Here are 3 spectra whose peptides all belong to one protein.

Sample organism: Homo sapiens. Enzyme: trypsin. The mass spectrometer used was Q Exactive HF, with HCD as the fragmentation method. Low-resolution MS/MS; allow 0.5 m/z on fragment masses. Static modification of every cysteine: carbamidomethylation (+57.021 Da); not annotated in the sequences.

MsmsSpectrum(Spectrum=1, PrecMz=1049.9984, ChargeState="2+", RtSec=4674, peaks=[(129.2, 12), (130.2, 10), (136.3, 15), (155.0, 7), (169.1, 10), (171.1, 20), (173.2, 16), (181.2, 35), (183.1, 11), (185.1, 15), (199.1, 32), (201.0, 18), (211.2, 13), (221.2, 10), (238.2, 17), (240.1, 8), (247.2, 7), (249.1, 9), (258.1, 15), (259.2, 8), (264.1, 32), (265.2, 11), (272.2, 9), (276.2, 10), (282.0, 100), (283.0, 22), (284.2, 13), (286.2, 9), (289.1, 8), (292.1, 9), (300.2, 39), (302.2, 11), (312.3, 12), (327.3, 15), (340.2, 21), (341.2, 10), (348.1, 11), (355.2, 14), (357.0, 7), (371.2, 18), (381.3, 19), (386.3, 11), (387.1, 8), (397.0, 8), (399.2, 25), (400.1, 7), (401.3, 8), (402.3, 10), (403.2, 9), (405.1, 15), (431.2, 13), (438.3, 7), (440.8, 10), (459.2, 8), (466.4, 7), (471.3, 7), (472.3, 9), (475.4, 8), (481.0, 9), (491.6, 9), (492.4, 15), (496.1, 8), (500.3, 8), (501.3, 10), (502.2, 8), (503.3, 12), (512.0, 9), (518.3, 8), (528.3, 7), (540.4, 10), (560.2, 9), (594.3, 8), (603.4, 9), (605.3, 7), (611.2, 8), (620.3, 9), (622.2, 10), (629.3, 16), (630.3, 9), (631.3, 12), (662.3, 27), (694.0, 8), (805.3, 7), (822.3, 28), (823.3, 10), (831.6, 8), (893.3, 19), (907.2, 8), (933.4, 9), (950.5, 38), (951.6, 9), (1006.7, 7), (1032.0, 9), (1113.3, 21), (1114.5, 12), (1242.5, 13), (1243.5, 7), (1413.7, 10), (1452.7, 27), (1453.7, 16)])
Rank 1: PTTVFTPLEYGACGLSEEK (0.99)
Ion assignments: 171.1 a2+, 181.2 b2-H2O+, 199.1 b2+, 272.2 a3+, 276.2 y2+, 282.0 b3-H2O+, 300.2 b3+, 371.2 a4+, 381.3 b4-H2O+, 399.2 b4+, 400.1 b4+ 13C, 405.1 y3+, 492.4 y4+, 518.3 a5+, 528.3 b5-H2O+, 605.3 y5+, 629.3 b6-H2O+, 662.3 y6+, 805.3 y7-NH3+, 822.3 y7+, 823.3 y7+ 13C, 893.3 y8+, 933.4 y9-NH3+, 950.5 y9+, 951.6 y9+ 13C, 1242.5 y11+, 1243.5 y11+ 13C, 1452.7 y13+, 1453.7 y13+ 13C

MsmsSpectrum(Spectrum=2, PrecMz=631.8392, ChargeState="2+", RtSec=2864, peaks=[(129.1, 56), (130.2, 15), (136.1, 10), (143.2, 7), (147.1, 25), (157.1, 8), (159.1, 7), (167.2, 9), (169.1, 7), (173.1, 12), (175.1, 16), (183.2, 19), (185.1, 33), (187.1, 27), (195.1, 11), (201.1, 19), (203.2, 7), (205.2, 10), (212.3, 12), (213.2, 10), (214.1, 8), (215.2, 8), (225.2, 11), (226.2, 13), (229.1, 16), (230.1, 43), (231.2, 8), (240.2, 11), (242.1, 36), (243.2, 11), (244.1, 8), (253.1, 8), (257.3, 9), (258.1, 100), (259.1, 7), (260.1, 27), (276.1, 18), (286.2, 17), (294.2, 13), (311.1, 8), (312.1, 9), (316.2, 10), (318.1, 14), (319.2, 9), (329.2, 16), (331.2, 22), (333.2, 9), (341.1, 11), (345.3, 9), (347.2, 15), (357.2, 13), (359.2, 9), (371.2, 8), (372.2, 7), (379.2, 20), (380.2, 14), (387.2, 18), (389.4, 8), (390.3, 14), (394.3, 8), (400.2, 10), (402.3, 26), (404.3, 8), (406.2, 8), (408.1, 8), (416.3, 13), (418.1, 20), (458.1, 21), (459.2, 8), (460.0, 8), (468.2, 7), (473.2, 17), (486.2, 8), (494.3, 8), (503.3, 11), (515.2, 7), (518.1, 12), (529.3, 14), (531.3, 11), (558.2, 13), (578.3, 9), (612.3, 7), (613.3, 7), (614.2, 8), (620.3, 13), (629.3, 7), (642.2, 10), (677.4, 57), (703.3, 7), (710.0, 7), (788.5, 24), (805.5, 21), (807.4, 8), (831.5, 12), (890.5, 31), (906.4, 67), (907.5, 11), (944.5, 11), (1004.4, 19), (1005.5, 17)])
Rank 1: AGEVTQGFAAALK (0.99)
Ion assignments: 129.1 b2+ or y1-H2O+, 147.1 y1+, 230.1 a3+, 240.2 b3-H2O+, 242.1 y2-H2O+, 258.1 b3+, 260.1 y2+, 329.2 a4+, 331.2 y3+, 357.2 b4+, 402.3 y4+, 458.1 b5+, 459.2 b5+ 13C, 473.2 y5+, 494.3 y10-H2O++, 503.3 y10++, 620.3 y6+, 677.4 y7+, 805.5 y8+, 906.4 y9+, 907.5 y9+ 13C, 1005.5 y10+

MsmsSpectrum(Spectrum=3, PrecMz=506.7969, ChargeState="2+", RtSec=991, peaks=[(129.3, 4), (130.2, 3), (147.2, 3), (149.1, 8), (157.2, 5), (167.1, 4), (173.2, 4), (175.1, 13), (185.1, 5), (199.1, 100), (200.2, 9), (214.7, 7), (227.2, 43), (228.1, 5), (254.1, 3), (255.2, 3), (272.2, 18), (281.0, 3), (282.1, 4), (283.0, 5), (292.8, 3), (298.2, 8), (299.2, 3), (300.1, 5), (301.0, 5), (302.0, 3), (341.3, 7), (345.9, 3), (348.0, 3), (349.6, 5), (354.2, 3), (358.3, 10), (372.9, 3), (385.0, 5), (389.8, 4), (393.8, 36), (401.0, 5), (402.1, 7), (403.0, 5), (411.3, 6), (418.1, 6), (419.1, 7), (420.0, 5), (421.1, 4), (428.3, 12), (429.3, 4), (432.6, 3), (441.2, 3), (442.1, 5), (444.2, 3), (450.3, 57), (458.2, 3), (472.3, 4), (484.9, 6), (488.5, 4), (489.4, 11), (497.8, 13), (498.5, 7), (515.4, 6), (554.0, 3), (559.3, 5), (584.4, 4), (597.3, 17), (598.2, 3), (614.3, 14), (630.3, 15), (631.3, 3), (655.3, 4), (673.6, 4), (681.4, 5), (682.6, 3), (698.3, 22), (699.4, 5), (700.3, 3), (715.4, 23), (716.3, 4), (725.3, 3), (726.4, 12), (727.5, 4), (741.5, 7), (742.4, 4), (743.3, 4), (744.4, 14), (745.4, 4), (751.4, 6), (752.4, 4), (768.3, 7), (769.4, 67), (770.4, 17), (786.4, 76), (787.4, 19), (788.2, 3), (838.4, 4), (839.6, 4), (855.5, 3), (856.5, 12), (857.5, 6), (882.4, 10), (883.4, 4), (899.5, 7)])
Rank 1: LIATGERPR (0.99)
Ion assignments: 175.1 y1+, 199.1 a2+, 227.2 b2+, 254.1 y2-H2O+, 255.2 y2-NH3+, 272.2 y2+, 298.2 b3+, 358.3 y6++, 393.8 y7++, 428.3 y3+, 429.3 y3+ 13C, 450.3 y8++, 497.8 precursor-H2O++, 597.3 y5-NH3+, 598.2 y5-NH3+ 13C, 614.3 y5+, 698.3 y6-NH3+, 699.4 y6-NH3+ 13C, 715.4 y6+, 716.3 y6+ 13C, 741.5 b7+, 742.4 b7+ 13C, 769.4 y7-NH3+, 770.4 y7-NH3+ 13C, 786.4 y7+, 787.4 y7+ 13C, 838.4 b8+, 882.4 y8-NH3+, 883.4 y8-NH3+ 13C, 899.5 y8+

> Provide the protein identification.
Thioredoxin reductase 1, cytoplasmic (TXNRD1, Q16881).

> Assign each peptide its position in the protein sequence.
LIATGERPR (308-316), PTTVFTPLEYGACGLSEEK (521-539), AGEVTQGFAAALK (595-607).

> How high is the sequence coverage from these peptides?
A total of 41 of 649 residues (6%).